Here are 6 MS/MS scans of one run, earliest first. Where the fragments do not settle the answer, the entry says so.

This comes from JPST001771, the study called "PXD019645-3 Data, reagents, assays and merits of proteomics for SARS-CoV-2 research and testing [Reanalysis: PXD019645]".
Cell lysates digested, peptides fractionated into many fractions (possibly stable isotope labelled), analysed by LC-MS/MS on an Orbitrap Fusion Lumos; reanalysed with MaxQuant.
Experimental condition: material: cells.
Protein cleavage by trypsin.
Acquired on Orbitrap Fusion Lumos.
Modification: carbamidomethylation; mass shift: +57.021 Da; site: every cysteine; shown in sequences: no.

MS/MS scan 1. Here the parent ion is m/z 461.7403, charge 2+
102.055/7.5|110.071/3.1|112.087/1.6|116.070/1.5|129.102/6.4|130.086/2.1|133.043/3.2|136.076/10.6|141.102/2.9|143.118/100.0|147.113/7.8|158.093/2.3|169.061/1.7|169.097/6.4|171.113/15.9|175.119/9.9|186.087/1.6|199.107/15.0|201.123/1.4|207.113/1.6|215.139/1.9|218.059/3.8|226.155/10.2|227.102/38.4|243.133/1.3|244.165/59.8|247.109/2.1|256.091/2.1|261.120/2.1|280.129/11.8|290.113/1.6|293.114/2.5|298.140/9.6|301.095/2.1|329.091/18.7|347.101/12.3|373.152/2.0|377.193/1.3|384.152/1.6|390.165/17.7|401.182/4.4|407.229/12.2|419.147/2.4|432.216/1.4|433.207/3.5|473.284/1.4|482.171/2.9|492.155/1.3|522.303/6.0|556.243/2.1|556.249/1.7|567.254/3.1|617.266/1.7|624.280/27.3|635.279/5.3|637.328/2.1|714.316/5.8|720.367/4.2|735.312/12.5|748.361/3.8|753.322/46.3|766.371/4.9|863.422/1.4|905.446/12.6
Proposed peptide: REDFSLR
Posterior probability: 0.90
Residues the ladder does not order: F4-S5
Interpreted peaks: imm E (102.055); imm R-17 (112.087); y1-17 (158.093); y1 (175.119); b3-17 (384.152); b3 (401.182); y4 (522.303); b5-18 (617.266); b5 (635.279); y5 (637.328); a6 (720.367); b6 (748.361); y6 (766.371)

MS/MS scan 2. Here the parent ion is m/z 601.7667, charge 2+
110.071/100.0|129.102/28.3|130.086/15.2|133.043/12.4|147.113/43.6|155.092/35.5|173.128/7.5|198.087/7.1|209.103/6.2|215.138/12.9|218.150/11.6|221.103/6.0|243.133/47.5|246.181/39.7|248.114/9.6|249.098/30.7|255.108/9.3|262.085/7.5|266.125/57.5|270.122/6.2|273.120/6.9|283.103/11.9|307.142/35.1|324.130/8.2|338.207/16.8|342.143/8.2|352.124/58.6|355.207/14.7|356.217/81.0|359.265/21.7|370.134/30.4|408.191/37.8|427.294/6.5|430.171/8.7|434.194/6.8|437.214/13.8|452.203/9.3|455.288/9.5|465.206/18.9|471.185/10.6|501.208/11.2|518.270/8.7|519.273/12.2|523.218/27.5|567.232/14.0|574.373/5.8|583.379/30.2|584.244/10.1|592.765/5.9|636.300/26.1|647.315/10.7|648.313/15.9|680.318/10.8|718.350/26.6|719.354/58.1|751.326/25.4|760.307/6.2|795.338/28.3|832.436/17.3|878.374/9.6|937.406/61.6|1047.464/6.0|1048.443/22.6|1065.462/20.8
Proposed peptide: HQWDLDTCK
Posterior probability: 0.99
Residues the ladder does not order: none
Interpreted peaks: imm H (110.071); y1-18 (129.102); y1-17 (130.086); imm C(cam) (133.043); y1 (147.113); b2-18 (248.114); b2-17 (249.098); TC internal (262.085); b2 (266.125); y2 (307.142); y3 (408.191); QWD internal (430.171); b3-18 (434.194); b3 (452.203); y4 (523.218); b4 (567.232); precursor-18^2+ (592.765); y5 (636.300); b5 (680.318); y6 (751.326); b6 (795.338); b7-18 (878.374); y7 (937.406); y8-18 (1047.464); y8-17 (1048.443); y8 (1065.462)

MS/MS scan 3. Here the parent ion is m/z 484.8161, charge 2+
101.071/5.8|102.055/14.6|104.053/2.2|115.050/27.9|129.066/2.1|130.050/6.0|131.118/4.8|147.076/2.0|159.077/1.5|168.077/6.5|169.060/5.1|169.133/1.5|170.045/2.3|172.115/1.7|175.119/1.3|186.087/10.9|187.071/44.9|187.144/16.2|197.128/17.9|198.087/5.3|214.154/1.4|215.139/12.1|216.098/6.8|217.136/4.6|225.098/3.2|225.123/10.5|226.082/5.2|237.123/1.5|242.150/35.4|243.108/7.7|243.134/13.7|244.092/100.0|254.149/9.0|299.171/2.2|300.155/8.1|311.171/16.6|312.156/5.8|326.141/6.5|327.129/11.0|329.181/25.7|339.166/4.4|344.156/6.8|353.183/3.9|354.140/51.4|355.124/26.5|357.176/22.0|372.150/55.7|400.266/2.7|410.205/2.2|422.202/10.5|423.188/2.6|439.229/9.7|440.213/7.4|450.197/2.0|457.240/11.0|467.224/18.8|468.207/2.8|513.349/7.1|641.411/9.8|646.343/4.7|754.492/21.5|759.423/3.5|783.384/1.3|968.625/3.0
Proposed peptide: TIIQLKPR
Posterior probability: 0.90
Residues the ladder does not order: T1-I2, K6-P7
Interpreted peaks: imm Q (101.071); y1 (175.119); a2 (187.144); b2-18 (197.128); b2 (215.139); y3 (400.266); y4 (513.349); y5 (641.411); y6 (754.492); precursor (968.625)

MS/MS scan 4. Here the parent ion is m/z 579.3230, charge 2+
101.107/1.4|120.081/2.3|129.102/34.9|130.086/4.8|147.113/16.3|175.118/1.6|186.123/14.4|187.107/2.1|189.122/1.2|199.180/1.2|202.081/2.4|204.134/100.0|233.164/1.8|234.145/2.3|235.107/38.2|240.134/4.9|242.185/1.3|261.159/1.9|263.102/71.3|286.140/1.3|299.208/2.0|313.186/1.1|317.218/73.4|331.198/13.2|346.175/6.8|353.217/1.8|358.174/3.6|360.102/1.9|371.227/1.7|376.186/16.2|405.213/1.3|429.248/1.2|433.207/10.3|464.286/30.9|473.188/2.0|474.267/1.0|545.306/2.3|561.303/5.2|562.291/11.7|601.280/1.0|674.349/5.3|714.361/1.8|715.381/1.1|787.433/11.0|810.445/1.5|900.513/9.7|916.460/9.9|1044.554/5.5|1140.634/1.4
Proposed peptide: LKDEDLLPSK
Posterior probability: 0.85
Competing matches: anything else (prob. 0.15)
Residues the ladder does not order: D3-D5
Interpreted peaks: imm K (101.107); y1-18 (129.102); y1-17 (130.086); y1 (147.113); y2 (234.145); b2 (242.185); y3-18 (313.186); y3 (331.198); b5 (601.280); b6 (714.361); y8 (916.460); y9 (1044.554)

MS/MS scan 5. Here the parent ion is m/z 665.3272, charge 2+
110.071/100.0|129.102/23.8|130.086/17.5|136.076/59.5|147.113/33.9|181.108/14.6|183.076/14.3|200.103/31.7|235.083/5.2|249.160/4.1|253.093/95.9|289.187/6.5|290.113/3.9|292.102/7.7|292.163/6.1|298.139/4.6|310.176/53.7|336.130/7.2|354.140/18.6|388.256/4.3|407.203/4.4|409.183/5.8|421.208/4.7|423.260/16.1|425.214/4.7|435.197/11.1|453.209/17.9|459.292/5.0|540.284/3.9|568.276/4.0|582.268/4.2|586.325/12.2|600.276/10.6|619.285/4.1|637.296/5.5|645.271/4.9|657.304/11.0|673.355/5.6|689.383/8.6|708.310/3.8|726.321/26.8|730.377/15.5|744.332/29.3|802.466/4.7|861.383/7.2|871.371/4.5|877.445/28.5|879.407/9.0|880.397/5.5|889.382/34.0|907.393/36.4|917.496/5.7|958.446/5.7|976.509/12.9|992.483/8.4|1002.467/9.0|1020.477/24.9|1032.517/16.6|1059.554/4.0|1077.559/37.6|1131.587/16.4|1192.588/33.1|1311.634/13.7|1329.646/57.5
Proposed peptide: none found

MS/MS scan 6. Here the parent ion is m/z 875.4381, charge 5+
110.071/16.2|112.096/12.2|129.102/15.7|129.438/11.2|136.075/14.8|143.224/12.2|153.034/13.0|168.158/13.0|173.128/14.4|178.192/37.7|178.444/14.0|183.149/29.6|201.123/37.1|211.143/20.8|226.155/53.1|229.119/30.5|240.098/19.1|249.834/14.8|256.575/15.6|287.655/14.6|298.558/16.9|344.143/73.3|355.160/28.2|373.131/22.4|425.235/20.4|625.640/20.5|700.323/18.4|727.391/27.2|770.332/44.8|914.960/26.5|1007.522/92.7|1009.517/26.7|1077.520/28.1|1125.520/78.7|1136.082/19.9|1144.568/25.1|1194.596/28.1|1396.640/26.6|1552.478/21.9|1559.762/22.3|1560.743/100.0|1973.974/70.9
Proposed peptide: VEDMPKPPLPQEQATDPLVDSLGSGIVYSALTCHLCGHLK
Posterior probability: 0.90
Residues the ladder does not order: V1-E2, M4-K6, P7-L9, P10-A14, T15-S21, L22-S24, G25-V27, Y28-L31, T32-H34, L35-K40
Interpreted peaks: imm H (110.071); y1-18 (129.102); imm Y (136.075); PL-28 internal (183.149); a2 (201.123); PL internal (211.143); PK internal (226.155); b2 (229.119); b3 (344.143); PQE internal (355.160); DPLV internal (425.235); b6 (700.323); y6 (727.391); y16^2+ (914.960); b9 (1007.522); y9 (1125.520); b21^2+ (1144.568); y13 (1559.762); b14 (1560.743)